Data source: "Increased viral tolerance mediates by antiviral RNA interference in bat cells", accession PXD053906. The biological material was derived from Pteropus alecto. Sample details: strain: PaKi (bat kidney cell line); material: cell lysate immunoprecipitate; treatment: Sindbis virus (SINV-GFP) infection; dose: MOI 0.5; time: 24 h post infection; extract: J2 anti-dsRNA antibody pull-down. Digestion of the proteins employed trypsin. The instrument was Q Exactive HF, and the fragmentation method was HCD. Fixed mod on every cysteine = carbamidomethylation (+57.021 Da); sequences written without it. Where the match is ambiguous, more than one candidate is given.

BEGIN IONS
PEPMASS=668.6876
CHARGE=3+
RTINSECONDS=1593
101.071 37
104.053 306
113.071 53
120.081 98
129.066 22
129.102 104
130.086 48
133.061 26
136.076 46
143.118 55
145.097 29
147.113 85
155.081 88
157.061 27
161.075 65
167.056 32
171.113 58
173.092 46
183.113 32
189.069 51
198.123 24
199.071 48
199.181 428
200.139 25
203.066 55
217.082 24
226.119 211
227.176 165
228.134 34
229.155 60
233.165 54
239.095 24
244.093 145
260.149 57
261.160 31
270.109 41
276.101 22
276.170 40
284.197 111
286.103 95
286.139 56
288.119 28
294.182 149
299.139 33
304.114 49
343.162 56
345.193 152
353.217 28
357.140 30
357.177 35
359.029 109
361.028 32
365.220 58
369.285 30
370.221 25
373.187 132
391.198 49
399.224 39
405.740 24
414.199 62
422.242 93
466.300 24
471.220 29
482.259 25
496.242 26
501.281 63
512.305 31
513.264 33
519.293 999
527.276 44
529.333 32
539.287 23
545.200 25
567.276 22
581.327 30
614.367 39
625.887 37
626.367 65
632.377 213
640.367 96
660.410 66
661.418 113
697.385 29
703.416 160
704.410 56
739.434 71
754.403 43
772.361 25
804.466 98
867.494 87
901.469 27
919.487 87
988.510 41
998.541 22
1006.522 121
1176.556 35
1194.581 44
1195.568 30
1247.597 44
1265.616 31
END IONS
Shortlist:
- IIGLDQVAGMSDTALPGAFK	secure
Modified residues: none
Molecular formula: C89H146N22O28S
Cleavages seen: 17 of 19
Protein: Myosin-9 (PAL_GLEAN10015410, L5KG11)
Location: 639-658
Marked peaks:
imm. Q: 101.07
imm. M: 104.05
imm. F: 120.08
int. AG: 129.07
y1-H2O: 129.10
y1-NH3: 130.09
int. IG-CO: 143.12
int. TA-CO: 145.10
y1: 147.11
int. PG: 155.08
int. GM-CO: 161.08
int. IG: 171.11
int. TA: 173.09
y3^2: 183.11
int. GM: 189.07
int. DT-H2O: 199.07
a2: 199.18
int. QV-CO: 200.14
int. SD: 203.07
int. DT: 217.08
int. PGA: 226.12
b2: 227.18
int. QV: 228.13
int. DQ: 244.09
y5^2: 260.15
int. DTA-H2O: 270.11
int. GMS: 276.10
y2-H2O: 276.17
b3: 284.20
int. SDT-H2O: 286.10
int. GLD: 286.14
int. DTA: 288.12
y2: 294.18
int. SDT: 304.11
int. DQV: 343.16
int. LDQ: 357.18
y3: 365.22
int. PGAF: 373.19
int. IGLD: 399.22
int. GLDQ: 414.20
y4: 422.24
b5: 512.31
y5: 519.29
y6: 632.38
b6: 640.37
y7: 703.42
b7: 739.43
y8: 804.47
b9: 867.49
y9-H2O: 901.47
y9: 919.49
y10-H2O: 988.51
b10: 998.54
y10: 1006.52
y12: 1194.58
y13-H2O: 1247.60
y13: 1265.62